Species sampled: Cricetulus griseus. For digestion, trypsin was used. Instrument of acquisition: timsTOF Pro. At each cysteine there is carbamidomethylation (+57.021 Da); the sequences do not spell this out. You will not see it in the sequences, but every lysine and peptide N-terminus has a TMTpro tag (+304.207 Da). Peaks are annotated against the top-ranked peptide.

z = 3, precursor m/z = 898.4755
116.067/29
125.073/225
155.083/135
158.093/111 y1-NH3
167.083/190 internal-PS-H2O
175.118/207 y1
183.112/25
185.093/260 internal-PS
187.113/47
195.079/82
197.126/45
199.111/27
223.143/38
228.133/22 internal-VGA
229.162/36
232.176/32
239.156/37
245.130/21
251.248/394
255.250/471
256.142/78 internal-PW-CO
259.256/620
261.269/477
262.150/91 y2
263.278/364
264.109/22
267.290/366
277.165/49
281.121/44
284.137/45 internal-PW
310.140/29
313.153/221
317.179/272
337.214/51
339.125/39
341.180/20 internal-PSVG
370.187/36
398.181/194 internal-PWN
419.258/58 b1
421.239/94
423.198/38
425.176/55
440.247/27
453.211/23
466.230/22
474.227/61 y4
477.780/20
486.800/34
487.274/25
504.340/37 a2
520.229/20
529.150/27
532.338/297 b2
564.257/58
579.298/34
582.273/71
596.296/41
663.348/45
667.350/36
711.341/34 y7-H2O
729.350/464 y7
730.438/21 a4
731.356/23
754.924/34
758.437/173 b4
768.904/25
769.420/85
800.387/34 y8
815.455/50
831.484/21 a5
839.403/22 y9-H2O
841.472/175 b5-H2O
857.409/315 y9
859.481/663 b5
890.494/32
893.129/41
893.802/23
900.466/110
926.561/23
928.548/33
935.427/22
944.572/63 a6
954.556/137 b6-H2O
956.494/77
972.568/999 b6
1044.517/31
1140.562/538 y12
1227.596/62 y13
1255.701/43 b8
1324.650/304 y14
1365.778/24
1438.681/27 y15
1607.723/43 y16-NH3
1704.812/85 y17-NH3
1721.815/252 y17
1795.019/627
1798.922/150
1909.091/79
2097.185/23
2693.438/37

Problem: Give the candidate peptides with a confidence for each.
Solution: NLPETIPWNPSPSVGAPGTPDSR
How sure: 0.90

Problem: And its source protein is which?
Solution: Serine/threonine-protein kinase N1 (I79_008389, G3HD16), residues 1040 to 1062 (not unique: other genes encoding it, 2).

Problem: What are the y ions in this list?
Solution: y1, y2, y4, y7, y8, y9, y12, y13, y14, y15 and y17.

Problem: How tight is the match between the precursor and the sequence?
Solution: The deviation from the calculated m/z of 898.4667 is +9.8 ppm.